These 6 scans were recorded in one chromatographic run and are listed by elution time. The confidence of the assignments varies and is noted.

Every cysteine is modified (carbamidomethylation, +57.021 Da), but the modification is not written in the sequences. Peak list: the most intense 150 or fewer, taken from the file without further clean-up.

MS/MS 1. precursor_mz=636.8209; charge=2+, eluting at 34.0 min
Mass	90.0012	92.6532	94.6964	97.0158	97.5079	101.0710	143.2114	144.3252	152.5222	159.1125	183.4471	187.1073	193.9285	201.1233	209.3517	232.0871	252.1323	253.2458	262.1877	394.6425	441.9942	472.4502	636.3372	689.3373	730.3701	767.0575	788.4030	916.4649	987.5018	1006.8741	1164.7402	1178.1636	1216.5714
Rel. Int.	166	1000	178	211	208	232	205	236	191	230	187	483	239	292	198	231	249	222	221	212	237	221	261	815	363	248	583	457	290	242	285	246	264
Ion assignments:
mz,ion
101.0710,imm Q
201.1233,a2
689.3373,y6
788.4030,y7
916.4649,y9
Rank 1: EVQGAVGCPSIR, probability 0.90

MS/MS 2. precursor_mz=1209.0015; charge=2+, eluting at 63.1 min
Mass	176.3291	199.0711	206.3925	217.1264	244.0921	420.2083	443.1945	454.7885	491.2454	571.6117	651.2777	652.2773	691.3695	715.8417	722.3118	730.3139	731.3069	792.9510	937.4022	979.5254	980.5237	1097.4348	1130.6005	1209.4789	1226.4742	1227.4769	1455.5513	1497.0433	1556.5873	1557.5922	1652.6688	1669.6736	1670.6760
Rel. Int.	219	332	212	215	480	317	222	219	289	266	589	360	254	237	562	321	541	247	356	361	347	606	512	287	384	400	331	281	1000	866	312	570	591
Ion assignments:
mz,ion
244.0921,b2
420.2083,y4
491.2454,y5
651.2777,y6
652.2773,y6 M+1
722.3118,y7
730.3139,b6-H2O
937.4022,y9
1097.4348,y10
1226.4742,y11
1227.4769,y11 M+1
1455.5513,y13
1556.5873,y14
1557.5922,y14 M+1
1669.6736,y15
1670.6760,y15 M+1
Rank 1: ENLNNYLTNDECTNACAGSEK, probability 0.99

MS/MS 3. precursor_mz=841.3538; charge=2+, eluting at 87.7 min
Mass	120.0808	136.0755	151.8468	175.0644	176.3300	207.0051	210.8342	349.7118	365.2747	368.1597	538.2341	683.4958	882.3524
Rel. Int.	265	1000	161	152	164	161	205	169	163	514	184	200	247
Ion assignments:
mz,ion
120.0808,imm F
136.0755,imm Y
368.1597,b3
882.3524,y7
Rank 1: FGYVDFASEEDM[+15.9949]QK, probability 0.60

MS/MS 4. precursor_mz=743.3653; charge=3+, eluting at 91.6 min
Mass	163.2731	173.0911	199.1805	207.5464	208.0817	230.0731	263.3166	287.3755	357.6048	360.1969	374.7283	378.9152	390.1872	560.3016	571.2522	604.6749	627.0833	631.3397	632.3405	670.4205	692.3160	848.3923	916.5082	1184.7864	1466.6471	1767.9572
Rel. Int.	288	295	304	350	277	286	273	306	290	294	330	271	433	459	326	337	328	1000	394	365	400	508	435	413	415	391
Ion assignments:
mz,ion
173.0911,b2
560.3016,y5
631.3397,y6
632.3405,y6 M+1
692.3160,b13^2
916.5082,y9
1466.6471,b14-H2O
Rank 1: TAPSARDYSAYEATIADLQGK, probability 0.90

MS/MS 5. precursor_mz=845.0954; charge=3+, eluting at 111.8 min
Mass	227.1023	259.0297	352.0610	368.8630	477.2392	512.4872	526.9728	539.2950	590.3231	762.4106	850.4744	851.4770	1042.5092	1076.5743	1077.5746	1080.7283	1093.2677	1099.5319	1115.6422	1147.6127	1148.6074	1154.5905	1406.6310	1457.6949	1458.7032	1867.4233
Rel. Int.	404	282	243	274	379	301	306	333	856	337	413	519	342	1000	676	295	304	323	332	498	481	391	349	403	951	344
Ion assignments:
mz,ion
477.2392,y5
590.3231,y6
850.4744,y8
1076.5743,y10
1077.5746,y10 M+1
1154.5905,b10
1457.6949,b13
Rank 1: GVSWQRPTELTSDPEFIISGASR, probability 0.60

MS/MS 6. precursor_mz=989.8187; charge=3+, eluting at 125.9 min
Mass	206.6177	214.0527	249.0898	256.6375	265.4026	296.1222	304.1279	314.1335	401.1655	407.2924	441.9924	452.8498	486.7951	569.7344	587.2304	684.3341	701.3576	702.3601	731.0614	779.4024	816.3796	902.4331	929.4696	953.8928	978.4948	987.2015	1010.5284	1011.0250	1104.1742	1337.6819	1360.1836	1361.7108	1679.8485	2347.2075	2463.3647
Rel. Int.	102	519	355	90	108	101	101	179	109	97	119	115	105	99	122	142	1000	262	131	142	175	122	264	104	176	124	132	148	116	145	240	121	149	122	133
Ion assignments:
mz,ion
249.0898,b2
296.1222,int. PTD-H2O
314.1335,int. PTD
401.1655,int. PTDS
587.2304,int. PTDSAD
684.3341,y6-NH3
701.3576,y6
702.3601,y6 M+1
816.3796,y7
929.4696,y8
1010.5284,y19^2
1011.0250,y19^2 M+1
1337.6819,y12
1360.1836,y26^2
Rank 1: TM[+15.9949]PTDSADLLLDAQAATGHIIDPTNNQK, probability 0.60

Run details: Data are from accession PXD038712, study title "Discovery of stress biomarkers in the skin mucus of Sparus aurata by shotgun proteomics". The biological material was derived from Sparus aurata. Conditions of this sample: material: skin mucus; treatment: hypoxia. The digestion used trypsin. The mass spectrometer used for acquisition was Q Exactive.